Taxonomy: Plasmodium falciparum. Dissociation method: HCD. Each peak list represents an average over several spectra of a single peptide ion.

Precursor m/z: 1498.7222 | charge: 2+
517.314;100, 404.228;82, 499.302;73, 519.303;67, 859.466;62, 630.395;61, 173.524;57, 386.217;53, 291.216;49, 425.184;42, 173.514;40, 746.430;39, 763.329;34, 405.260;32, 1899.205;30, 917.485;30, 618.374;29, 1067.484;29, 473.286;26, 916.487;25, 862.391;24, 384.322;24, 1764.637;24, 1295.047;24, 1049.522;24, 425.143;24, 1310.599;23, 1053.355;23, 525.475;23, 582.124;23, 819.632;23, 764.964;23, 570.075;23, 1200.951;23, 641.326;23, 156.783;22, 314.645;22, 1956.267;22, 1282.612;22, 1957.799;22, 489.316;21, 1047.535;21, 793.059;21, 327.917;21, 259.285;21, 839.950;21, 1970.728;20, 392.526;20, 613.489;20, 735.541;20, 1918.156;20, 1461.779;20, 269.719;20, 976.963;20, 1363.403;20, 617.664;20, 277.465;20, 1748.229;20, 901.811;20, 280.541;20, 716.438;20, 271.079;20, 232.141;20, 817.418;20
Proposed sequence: [+144.1021]-SATLINDGMLDYYLNFC[+57.0215]DQVNNK[+144.1021]
ID confidence: near certain
Could also be: none
PTMs: an iTRAQ 4-plex tag on the N-terminus, carbamidomethylation on C17 and an iTRAQ 4-plex tag on K23
Molecular formula: C125[13C]6H202N32[15N]2O42S2
Calculated monoisotopic mass: 2995.4299 Da
Explained intensity: 41%
Order not shown by the fragments: A2-T3, N6-D7, L10-L14, N15-D18
Annotation: {"b(4)": 517.314, "b(3)": 404.228, "b(4)-H2O": 499.302, "y(3)": 519.303, "b(7)": 859.466, "b(5)": 630.395, "b(3)-H2O": 386.217, "y(1)": 291.216, "y(5)": 746.430, "y(2)": 405.260, "b(8) 13C": 917.485, "y(4)": 618.374, "b(8)": 916.487, "y(9)": 1282.612, "a(4)": 489.316, "b(9)": 1047.535, "b(1)": 232.141}